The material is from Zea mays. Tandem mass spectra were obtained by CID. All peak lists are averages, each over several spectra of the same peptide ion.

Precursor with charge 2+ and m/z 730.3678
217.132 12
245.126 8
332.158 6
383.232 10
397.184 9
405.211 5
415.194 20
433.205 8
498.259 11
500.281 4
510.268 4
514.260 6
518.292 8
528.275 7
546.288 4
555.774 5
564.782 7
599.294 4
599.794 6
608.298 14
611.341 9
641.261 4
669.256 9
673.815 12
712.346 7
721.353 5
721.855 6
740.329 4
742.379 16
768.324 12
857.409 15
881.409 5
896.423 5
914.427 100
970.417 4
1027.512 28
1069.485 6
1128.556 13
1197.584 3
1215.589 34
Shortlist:
- LMSTIGDMIDHVK [0.99]
Chemical formula: C62H106N16O20S2
Theoretical neutral mass: 1458.7211 Da
Order not shown by the fragments: H11-K13
Identified fragments: 383.232 [y3] | 498.259 [y4] | 611.341 [y5] | 742.379 [y6] | 857.409 [y7] | 914.427 [y8] | 1027.512 [y9] | 514.260 [y9++] | 1128.556 [y10] | 564.782 [y10++] | 1215.589 [y11] | 608.298 [y11++] | 673.815 [y12++] | 245.126 [b2] | 332.158 [b3] | 433.205 [b4] | 546.288 [b5] | 896.423 [y8-H2O] | 555.774 [y10-H2O++] | 1197.584 [y11-H2O] | 599.294 [y11-H2O++] | 415.194 [b4-H2O] | 528.275 [b5-H2O] | 217.132 [a2] | 405.211 [a4] | 518.292 [a5] | 721.353 [precursor-H2O++] | 721.855 [precursor-NH3++]